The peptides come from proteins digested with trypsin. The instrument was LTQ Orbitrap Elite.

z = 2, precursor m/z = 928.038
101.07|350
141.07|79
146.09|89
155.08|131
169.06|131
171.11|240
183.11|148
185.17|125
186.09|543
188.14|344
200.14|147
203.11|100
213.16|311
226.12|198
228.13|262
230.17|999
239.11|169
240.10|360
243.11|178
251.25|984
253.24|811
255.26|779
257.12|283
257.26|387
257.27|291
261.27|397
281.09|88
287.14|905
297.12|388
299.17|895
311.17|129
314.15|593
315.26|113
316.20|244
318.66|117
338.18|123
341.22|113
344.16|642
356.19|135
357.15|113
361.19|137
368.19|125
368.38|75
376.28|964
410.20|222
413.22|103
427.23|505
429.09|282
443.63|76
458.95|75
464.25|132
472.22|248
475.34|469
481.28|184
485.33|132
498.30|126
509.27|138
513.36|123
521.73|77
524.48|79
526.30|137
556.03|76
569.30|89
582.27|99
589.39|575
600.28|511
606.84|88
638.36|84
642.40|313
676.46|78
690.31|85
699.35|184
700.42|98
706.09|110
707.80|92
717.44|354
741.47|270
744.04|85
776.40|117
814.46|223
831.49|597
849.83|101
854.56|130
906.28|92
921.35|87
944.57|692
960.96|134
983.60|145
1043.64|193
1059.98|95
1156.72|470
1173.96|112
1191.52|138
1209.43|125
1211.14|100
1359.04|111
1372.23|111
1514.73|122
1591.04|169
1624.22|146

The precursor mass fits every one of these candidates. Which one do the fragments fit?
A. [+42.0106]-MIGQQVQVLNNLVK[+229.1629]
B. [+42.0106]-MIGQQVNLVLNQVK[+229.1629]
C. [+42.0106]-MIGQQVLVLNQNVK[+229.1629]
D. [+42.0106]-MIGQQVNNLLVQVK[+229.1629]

The answer is C, [+42.0106]-MIGQQVLVLNQNVK[+229.1629].

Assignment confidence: almost certain
Peak labels: 101.07 is immonium Q | 230.17 is whole tag | 287.14 is b2 | 299.17 is internal-IGQ | 314.15 is internal-GQQ | 341.22 is internal-QVL | 344.16 is b3 | 356.19 is internal-QQV | 357.15 is internal-NQN | 376.28 is y1 | 413.22 is internal-GQQV | 427.23 is internal-IGQQ | 472.22 is b4 | 475.34 is y2 | 582.27 is b5-18 | 589.39 is y3 | 600.28 is b5 | 699.35 is b6 | 700.42 is y4-17 | 717.44 is y4 | 814.46 is y5-17 | 831.49 is y5 | 944.57 is y6 | 1043.64 is y7 | 1156.72 is y8